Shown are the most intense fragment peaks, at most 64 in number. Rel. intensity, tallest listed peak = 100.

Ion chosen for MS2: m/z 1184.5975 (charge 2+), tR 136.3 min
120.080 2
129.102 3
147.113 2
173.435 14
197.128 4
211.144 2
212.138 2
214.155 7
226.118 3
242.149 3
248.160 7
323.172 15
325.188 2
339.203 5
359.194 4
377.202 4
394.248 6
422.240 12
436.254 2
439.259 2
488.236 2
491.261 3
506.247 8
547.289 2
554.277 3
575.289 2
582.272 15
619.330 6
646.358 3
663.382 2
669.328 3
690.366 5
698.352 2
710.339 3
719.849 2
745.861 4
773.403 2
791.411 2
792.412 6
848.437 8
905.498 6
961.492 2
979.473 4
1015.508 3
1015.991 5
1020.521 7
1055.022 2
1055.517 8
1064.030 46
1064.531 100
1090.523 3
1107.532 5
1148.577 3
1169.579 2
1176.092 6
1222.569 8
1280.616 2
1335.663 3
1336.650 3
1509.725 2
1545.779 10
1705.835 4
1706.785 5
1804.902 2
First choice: QLPPQVC(cam)PLLDQMGTALEETK, probability 0.99
Formula: C102H170N26O34S2; Calculated monoisotopic mass: 2367.1814 Da; Mass error: -0.4 ppm; Share of listed intensity explained: 79%; Backbone bonds with an ion: 18 of 20; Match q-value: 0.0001; Protein: X-linked retinitis pigmentosa GTPase regulator-interacting protein 1 (Rpgrip1, Q9EPQ2); Protein positions: 370-390
Labelled peaks: [(147.113, "y_1"), (248.160, "y_2"), (377.202, "y_3"), (506.247, "y_4"), (619.330, "y_5"), (690.366, "y_6"), (791.411, "y_7"), (848.437, "y_8"), (979.473, "y_9"), (1107.532, "y_10"), (554.277, "y_10++"), (1222.569, "y_11"), (1335.663, "y_12"), (1545.779, "y_14"), (773.403, "y_14++"), (1705.835, "y_15"), (1804.902, "y_16"), (1015.508, "y_18++"), (1064.030, "y_19++"), (242.149, "b_2"), (339.203, "b_3"), (436.254, "b_4"), (663.382, "b_6"), (129.102, "y_1-H2O"), (359.194, "y_3-H2O"), (488.236, "y_4-H2O"), (1090.523, "y_10-NH3"), (1055.022, "y_19-H2O++"), (1055.517, "y_19-NH3++"), (547.289, "b_5-NH3"), (646.358, "b_6-NH3"), (214.155, "a_2"), (1176.092, "precursor-NH3++"), (211.144, "int. LP"), (226.118, "int. PQ"), (323.172, "int. PPQ"), (325.188, "int. PQV"), (422.240, "int. PPQV"), (582.272, "int. PPQVC(cam)"), (698.352, "int. PLLDQM"), (1064.531, "y_19++ isotope")]

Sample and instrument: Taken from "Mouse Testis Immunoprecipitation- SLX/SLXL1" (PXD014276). Origin (species): Mus musculus. Recorded for this sample: material: testis lysate; treatment: SLX/SLXL1 antibody immunoprecipitation. Enzyme used for proteolysis: trypsin. Fragmentation: HCD.